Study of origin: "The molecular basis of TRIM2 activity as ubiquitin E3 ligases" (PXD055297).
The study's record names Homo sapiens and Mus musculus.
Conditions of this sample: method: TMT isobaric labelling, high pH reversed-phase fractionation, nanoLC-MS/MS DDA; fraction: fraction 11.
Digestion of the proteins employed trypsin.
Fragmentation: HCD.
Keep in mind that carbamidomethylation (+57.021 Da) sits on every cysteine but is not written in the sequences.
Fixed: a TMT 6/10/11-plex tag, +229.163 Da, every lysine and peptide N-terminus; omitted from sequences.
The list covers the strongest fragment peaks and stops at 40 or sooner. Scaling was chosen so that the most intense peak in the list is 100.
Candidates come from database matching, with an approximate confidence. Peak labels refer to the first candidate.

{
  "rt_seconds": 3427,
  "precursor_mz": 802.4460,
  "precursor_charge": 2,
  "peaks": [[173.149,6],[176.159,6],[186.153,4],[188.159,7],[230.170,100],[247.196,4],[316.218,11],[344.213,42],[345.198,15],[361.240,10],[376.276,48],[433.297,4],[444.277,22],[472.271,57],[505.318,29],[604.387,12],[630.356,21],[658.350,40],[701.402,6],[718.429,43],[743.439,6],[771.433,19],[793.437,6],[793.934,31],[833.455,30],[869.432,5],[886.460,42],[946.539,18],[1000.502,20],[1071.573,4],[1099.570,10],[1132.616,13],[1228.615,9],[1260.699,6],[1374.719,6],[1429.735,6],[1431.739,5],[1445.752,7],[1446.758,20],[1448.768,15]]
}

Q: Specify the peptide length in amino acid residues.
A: Residue count: 9.

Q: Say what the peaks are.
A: y1 +K at 376.276; y2 +E at 505.318; y3 +V at 604.387; y4 +N at 718.429; y5 +D at 833.455; y6 +I at 946.539; y7 +W at 1132.616; b1 +N at 344.213; b2 +Q at 472.271; b3 +W at 658.350; b4 +I at 771.433; b5 +D at 886.460; b6 +N at 1000.502; b7 +V at 1099.570; b8 +E at 1228.615; y4-NH3 at 701.402; b5-NH3 at 869.432; a1 at 316.218; a2 at 444.277; a3 at 630.356; a4 at 743.439; a7 at 1071.573; precursor-H2O²⁺ at 793.437; precursor-NH3²⁺ at 793.934; tag ion at 230.170

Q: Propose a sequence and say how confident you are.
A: NQWIDNVEK
How sure: secure

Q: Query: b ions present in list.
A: b1, b2, b3, b4, b5, b6, b7 and b8.

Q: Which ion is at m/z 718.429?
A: m/z: 718.429 | Ion: y4 | Description: the last 4 residues (NVEK), charge 1+